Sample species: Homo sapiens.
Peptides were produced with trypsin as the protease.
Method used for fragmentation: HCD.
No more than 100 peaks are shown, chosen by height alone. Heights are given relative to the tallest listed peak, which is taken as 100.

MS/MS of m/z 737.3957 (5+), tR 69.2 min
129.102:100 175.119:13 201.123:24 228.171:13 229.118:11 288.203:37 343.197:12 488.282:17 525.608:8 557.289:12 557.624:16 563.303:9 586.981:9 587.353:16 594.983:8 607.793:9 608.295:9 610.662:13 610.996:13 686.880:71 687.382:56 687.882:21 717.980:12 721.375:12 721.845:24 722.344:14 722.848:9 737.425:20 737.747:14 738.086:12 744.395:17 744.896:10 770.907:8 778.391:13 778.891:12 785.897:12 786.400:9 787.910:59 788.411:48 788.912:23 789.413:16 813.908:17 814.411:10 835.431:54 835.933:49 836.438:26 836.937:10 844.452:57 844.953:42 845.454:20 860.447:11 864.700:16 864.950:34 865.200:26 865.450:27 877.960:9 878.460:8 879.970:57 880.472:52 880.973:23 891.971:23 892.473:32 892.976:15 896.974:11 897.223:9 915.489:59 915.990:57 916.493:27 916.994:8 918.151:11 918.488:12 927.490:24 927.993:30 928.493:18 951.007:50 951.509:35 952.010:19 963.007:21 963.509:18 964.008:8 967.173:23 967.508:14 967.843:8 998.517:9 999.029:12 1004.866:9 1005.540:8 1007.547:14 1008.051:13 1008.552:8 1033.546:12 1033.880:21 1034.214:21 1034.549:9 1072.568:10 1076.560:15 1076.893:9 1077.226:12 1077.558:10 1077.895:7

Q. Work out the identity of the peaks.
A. y1 = 175.119; y2 = 288.203; y4 = 488.282; y5 = 587.353; y12^2+ = 686.880; y13^2+ = 744.395; y14^2+ = 787.910; y14^3+ = 525.608; y15^2+ = 844.452; y15^3+ = 563.303; y16^2+ = 879.970; y16^3+ = 586.981; y17^2+ = 915.489; y17^3+ = 610.662; y18^2+ = 951.007; y19^2+ = 1007.547; y28^3+ = 1033.546; y29^3+ = 1076.560; b2 = 228.171; b3 = 343.197; b12^2+ = 721.375; b13^2+ = 770.907; b14^2+ = 835.431; b14^3+ = 557.289; b15^2+ = 891.971; b15^3+ = 594.983; b16^2+ = 927.490; b17^2+ = 963.007; internal SL = 201.123; internal DL = 229.118; b14^3+ M+1 = 557.624; y17^3+ M+1 = 610.996; y12^2+ M+1 = 687.382; y12^2+ M+2 = 687.882; y13^2+ M+1 = 744.896; y14^2+ M+1 = 788.411; y14^2+ M+2 = 788.912; y14^2+ M+3 = 789.413; b14^2+ M+1 = 835.933; b14^2+ M+2 = 836.438; b14^2+ M+3 = 836.937; y15^2+ M+1 = 844.953; y15^2+ M+2 = 845.454; y16^2+ M+1 = 880.472; y16^2+ M+2 = 880.973; b15^2+ M+1 = 892.473; b15^2+ M+2 = 892.976; y17^2+ M+1 = 915.990; y17^2+ M+2 = 916.493; y17^2+ M+3 = 916.994; b16^2+ M+1 = 927.993; b16^2+ M+2 = 928.493; y18^2+ M+1 = 951.509; y18^2+ M+2 = 952.010; b17^2+ M+1 = 963.509; b17^2+ M+2 = 964.008; y19^2+ M+1 = 1008.051; y19^2+ M+2 = 1008.552; y28^3+ M+1 = 1033.880; y28^3+ M+2 = 1034.214; y28^3+ M+3 = 1034.549; y29^3+ M+1 = 1076.893; y29^3+ M+2 = 1077.226; y29^3+ M+3 = 1077.558

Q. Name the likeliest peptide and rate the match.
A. VKDLESLFHRSEVELAAALSDKRGLESDVAELR [0.99]